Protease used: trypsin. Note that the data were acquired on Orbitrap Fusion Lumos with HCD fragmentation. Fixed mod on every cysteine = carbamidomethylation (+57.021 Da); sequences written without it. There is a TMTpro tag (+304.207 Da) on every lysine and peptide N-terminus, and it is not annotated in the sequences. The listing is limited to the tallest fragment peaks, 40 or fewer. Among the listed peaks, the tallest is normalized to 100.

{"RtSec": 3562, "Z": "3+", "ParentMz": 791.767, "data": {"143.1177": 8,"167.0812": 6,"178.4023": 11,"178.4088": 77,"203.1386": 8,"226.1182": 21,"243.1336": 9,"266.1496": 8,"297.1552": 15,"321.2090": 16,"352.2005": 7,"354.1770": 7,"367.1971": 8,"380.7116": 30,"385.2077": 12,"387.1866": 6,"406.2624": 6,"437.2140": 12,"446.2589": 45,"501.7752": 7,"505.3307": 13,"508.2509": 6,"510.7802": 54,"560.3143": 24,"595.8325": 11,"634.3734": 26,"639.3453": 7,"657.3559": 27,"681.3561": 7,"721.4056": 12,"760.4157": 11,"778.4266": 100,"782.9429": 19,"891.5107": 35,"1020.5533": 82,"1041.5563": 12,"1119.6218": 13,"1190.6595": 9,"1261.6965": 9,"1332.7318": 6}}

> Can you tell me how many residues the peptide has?
The peptide is 22 residues long.

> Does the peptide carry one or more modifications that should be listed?
No, nothing to report.

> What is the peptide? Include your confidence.
TVESGLEVAAAPSVTPQAGTAL (confidence 99%)

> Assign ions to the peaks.
- 203.1386: y2
- 657.3559: y7
- 1041.5563: y11
- 406.2624: b1
- 505.3307: b2
- 634.3734: b3
- 721.4056: b4
- 778.4266: b5
- 891.5107: b6
- 1020.5533: b7
- 1119.6218: b8
- 1190.6595: b9
- 1261.6965: b10
- 1332.7318: b11
- 639.3453: y7-18
- 760.4157: b5-18
- 226.1182: int. PQ
- 243.1336: int. LE
- 297.1552: int. PQA
- 354.1770: int. PQAG
- 385.2077: int. PSVT
- 387.1866: int. ESGL

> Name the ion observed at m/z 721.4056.
Ion b4 is the peak at m/z 721.4056: the first 4 residues (TVES), charge 1+.